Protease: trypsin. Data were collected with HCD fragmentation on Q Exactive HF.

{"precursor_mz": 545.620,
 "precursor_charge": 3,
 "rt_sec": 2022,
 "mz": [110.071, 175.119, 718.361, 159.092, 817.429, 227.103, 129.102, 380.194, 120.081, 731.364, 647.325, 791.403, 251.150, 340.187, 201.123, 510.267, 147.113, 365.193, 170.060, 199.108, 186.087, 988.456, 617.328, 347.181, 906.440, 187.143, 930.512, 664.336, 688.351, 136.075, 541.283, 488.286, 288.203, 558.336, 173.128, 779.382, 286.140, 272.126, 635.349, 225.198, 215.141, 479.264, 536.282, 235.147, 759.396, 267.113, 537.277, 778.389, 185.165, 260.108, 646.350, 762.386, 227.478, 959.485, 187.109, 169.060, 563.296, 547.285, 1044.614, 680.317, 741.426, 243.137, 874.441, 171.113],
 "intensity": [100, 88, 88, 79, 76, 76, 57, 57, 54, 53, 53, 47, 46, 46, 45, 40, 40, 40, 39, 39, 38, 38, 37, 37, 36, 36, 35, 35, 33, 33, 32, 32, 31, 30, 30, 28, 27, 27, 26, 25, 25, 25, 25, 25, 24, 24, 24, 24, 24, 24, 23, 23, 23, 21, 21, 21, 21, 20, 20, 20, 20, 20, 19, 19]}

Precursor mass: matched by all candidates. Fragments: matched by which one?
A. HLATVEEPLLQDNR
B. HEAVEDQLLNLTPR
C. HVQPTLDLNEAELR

Answer: C
For the b and y ions, the match counts are 2 for A, 2 for B and 9 for C.

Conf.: 99%
Peak annotations: 175.12 -> y1, 288.20 -> y2, 488.29 -> y4, 617.33 -> y5, 731.36 -> y6, 959.49 -> y8, 365.19 -> b3, 563.30 -> b5, 791.40 -> b7, 347.18 -> b3-H2O, 110.07 -> imm. H